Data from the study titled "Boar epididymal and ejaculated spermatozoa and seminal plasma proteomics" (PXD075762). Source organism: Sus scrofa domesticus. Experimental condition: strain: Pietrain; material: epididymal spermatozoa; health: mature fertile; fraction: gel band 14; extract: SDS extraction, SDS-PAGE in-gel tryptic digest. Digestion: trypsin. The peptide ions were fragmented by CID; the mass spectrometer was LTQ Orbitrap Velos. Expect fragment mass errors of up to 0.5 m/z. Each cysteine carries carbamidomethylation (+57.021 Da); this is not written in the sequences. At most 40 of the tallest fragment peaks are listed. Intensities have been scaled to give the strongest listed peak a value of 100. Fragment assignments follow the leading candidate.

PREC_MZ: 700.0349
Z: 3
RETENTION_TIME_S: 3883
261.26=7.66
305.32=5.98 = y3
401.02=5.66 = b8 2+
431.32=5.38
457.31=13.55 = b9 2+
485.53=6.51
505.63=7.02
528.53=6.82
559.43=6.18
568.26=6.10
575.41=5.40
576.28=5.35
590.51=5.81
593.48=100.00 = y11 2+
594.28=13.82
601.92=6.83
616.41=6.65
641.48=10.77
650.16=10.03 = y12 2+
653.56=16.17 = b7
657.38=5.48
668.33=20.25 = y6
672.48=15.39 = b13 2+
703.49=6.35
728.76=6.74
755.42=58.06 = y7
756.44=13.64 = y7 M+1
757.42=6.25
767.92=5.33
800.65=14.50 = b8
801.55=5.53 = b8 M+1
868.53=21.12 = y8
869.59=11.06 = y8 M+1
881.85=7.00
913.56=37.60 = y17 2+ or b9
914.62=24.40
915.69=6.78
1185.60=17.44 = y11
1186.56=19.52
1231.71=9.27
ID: GKSPGIIFIPGYISTM[+15.9949]N[+0.9840]GTK (good)
Calculated mass: 2097.0816 Da
Mass error: +0.6 ppm
Explained intensity: 65%
Bonds covered: 7 of 19
Order not shown by the fragments: G1-I7, P10-Y12, T15-N17, G18-K20